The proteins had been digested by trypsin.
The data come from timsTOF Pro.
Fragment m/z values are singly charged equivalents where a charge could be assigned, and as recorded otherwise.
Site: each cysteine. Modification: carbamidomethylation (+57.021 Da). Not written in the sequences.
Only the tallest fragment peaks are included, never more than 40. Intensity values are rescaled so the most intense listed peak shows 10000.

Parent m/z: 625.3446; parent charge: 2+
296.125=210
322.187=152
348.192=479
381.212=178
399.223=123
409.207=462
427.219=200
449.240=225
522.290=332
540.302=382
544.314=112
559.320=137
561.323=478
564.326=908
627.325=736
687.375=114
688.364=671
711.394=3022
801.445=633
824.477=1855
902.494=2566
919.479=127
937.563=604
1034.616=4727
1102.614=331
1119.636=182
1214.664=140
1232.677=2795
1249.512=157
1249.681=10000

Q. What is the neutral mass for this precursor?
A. Neutral mass: 1248.675 Da; formula: (m/z − 1.00728) × 2.

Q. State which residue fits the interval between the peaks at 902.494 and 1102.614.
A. Observed difference: 200.120. Matching residue: lysine (K) with lactylation. Residue mass: 200.116.

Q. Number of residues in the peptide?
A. A total of 10 residues.

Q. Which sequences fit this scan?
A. FK(+72.02)TIEEVVGR
Assignment confidence: strong

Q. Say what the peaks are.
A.
mz,ion
559.320,y(5)
688.364,y(6)
801.445,y(7)
902.494,y(8)
1102.614,y(9)
348.192,b(2)
449.240,b(3)
919.479,b(7)
544.314,b(4)-H2O
1249.681,precursor

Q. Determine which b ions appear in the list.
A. b2, b3 and b7.